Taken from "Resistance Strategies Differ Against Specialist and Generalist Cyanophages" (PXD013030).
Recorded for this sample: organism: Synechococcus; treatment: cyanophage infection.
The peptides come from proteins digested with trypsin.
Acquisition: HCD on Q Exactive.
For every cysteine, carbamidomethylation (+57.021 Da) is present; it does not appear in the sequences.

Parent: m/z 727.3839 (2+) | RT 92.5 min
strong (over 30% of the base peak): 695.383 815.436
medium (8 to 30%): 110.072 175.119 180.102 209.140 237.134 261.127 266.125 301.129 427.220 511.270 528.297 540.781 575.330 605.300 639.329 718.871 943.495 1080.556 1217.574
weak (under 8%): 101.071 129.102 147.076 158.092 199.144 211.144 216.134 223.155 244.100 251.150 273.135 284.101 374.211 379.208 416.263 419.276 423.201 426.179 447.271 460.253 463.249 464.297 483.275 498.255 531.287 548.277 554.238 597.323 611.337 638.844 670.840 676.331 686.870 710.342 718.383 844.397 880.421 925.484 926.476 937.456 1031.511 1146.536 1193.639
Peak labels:
  175.119 y1
  548.277 y5
  605.300 y6
  718.383 y7
  815.436 y8
  943.495 y9
  1080.556 y10
  540.781 y10++
  1193.639 y11
  597.323 y11++
  670.840 y12++
  261.127 b2
  374.211 b3
  511.270 b4
  639.329 b5
  158.092 y1-NH3
  925.484 y9-H2O
  926.476 y9-NH3
  463.249 y9-H2O++
  638.844 y12-CH4SO++
  447.271 b4-CH4SO
  575.330 b5-CH4SO
  483.275 a4
  611.337 a5
  695.383 p-CH4SO++
  718.871 p-NH3++
  211.144 internal PL
  223.155 internal IH-CO
  251.150 internal IH
  266.125 internal HQ
  379.208 internal IHQ
  101.071 Q immonium
  110.072 H immonium
Proposed peptide: IM(ox)IHQPLGGTSQR
Certainty: 0.99
Mods: oxidation on M2
Chemical formula: C61H104N20O19S
Precursor error: +1.7 ppm
Matched intensity: 68%
Cleavages seen: 9 of 12
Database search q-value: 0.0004
Order not shown by the fragments: G9-Q12